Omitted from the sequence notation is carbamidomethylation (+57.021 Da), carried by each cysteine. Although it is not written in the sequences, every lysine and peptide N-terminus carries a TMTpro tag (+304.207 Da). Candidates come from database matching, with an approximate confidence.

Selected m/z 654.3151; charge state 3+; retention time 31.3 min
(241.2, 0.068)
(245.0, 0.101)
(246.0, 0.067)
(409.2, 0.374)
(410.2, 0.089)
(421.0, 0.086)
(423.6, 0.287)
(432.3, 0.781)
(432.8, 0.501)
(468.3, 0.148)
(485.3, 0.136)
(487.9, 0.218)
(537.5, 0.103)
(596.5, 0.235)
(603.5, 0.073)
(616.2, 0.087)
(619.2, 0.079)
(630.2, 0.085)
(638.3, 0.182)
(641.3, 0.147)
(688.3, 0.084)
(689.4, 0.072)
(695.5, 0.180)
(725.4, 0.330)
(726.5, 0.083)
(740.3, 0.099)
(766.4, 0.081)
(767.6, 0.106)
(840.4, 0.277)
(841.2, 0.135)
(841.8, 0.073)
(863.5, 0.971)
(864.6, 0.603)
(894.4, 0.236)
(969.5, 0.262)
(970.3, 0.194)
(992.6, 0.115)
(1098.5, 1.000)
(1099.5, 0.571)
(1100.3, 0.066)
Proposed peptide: YQEDEEPAGTQPHR (confidence 0.99)
PTMs: only the fixed ones
Calculated mass: 1959.9247 Da
Share of listed intensity explained: 78%
Bond coverage: 11 of 13
Species: Mus musculus
Peak annotations:
409.2: y3
410.2: y3 M+1
432.3: y8^2+
468.3: b1
485.3: b5^2+
487.9: y9-18^2+
596.5: b2
619.2: y11^2+
638.3: y5
695.5: y6
725.4: b3
726.5: b3 M+1
766.4: y7
840.4: b4
841.2: b4 M+1
863.5: y8
864.6: y8 M+1
894.4: b13^2+
969.5: b5
970.3: b5 M+1
992.6: y9
1098.5: b6
1099.5: b6 M+1

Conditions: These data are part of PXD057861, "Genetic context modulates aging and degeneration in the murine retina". Organism: Mus musculus. Experimental condition: material: retina; mixed conditions: nine mouse strains at 4, 12 and 18 months, both sexes, plus pooled carrier channel. Digestion protease: trypsin. Spectra were acquired by CID fragmentation; the instrument was Orbitrap Eclipse. Low-resolution MS/MS; allow 0.5 m/z on fragment masses.